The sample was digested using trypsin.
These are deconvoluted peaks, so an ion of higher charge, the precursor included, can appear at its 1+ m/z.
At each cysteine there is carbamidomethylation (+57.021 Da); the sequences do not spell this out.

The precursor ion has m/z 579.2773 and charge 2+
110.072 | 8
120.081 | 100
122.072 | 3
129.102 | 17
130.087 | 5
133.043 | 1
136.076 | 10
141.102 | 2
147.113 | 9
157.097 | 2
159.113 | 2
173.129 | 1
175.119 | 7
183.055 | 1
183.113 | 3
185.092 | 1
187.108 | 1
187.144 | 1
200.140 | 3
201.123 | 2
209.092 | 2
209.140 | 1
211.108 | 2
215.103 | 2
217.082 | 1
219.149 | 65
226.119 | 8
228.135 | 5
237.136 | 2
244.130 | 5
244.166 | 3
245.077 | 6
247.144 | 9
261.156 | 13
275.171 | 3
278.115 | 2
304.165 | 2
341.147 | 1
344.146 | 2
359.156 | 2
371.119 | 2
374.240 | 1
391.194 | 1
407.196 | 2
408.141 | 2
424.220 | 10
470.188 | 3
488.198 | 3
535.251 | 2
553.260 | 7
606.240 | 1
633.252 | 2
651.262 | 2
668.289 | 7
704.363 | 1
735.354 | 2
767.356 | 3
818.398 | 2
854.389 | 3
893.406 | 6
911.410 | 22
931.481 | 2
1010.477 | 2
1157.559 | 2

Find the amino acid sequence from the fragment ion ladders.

The neutral mass of the precursor (m/z 579.2773, 2+) is 1156.540 Da.

With water plus a proton (19.018) as the starting point, the y ladder from the C-terminus reads:
y1 147.113: +128.095 = K
y2 261.156: +114.043 = N
y3 424.220: +163.064 = Y
y4 553.260: +129.040 = E
y5 668.289: +115.029 = D
y6 767.356: +99.067 = V
y7 854.389: +87.033 = S
y8 911.410: +57.021 = G
y9 1010.477: +99.067 = V
From: last y ion; to: whole peptide (MH+); difference: 147.07 = F

Starting from a proton (1.007), the b series reads from the N-terminus:
b2 247.144: +246.137 = tentatively F + V, order unknown
b3 304.165: +57.021 = G
b4 391.194: +87.029 = S

Match = FVGSVDEYNK, mass (calc.) = 1156.540 Da.

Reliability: high
Annotation: 120.081 [imm(F)] | 219.149 [a2] | 911.410 [y8] | 129.102 [y1-H2O] | 261.156 [y2] | 424.220 [y3] | 136.076 [imm(Y)] | 147.113 [y1] | 247.144 [b2] | 553.260 [y4] | 668.289 [y5] | 245.077 [internal DE] | 893.406 [y8-H2O] | 130.087 [y1-NH3] | 244.130 [y2-NH3] | 767.356 [y6] | 854.389 [y7] | 1010.477 [y9] | 278.115 [internal YN] | 408.141 [internal DEY] | 359.156 [internal GSVD] | 344.146 [internal VDE] | 535.251 [y4-H2O] | 651.262 [y5-NH3] | 304.165 [b3] | 407.196 [y3-NH3] | 159.113 [internal SV-CO] | 215.103 [internal VD] | 157.097 [internal VG] | 217.082 [internal DE-CO] | 187.108 [internal SV] | 391.194 [b4]